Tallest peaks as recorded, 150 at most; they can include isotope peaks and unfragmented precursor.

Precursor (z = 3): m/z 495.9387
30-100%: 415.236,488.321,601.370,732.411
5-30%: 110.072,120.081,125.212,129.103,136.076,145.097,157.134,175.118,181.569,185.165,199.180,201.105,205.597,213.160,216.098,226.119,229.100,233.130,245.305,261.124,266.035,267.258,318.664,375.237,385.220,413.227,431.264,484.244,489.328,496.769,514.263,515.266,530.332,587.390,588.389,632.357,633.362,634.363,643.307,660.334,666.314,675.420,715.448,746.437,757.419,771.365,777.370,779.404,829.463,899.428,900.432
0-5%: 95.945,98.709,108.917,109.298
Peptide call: RLDEEQQVLLSR
Posterior probability: 0.99
Formula: C62H108N20O22
Monoisotopic mass: 1484.7947 Da
Error: -0.3 ppm
Matched intensity: 27%
Backbone bonds with an ion: 8 of 11
Organism: Homo sapiens
Peak assignments: 488.32 [y4]; 587.39 [y5]; 643.31 [b5]; 514.26 [b4]; 899.43 [b7]; 771.37 [b6]; 375.24 [y3]; 715.45 [y6]; 900.43 [b7+i]; 489.33 [y4+i]; 175.12 [y1]; 385.22 [b3]; 588.39 [y5+i]; 515.27 [b4+i]
Probable second peptide in the scan: YPMAVGLNK (2+, m/z 496.77): 261.12 [b2]; 431.26 [y4]; 530.33 [y5]; 601.37 [y6]; 732.41 [y7]; 829.46 [y8]

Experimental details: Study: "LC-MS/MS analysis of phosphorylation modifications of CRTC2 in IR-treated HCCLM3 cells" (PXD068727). Taxonomy: Homo sapiens. Recorded for this sample: strain: HCCLM3; material: cells; treatment: ionizing irradiation; extract: CRTC2 pull-down, tryptic digest. Protease used: trypsin. Acquired on Orbitrap Eclipse with HCD.